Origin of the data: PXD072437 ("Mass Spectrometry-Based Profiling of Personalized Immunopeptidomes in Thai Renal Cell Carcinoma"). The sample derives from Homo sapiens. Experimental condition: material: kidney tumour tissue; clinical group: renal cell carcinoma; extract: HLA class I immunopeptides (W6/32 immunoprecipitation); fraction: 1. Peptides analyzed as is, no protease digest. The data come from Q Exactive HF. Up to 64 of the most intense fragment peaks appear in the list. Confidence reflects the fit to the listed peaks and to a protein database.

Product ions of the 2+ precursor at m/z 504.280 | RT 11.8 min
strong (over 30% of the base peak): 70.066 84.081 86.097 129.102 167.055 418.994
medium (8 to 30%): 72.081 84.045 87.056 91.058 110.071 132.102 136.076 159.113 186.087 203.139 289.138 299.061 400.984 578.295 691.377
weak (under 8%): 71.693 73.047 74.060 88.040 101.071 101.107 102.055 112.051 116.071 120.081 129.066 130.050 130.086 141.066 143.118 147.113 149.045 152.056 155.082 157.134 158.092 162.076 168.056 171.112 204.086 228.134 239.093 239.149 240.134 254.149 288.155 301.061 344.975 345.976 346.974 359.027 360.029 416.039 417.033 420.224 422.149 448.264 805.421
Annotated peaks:
ion	m/z
y1	132.102
y2	203.139
b3	420.224
b5	578.295
b6	691.377
b7	805.421
b2-H2O	239.149
b2-NH3	240.134
a1	101.107
immonium T	74.060
immonium Q-NH3	84.045
immonium K-NH3	84.081
immonium L/I	86.097
immonium N	87.056
immonium Q	101.071
immonium Y	136.076
Peptide candidates: {"KQYTGINAI": "98%"}
Modified residues: none | Molecular formula: C45H74N12O14 | Theoretical neutral mass: 1006.5447 Da | Backbone bonds with an ion: 5 of 8 | Stretches of unproven order: K1-Y3, T4-G5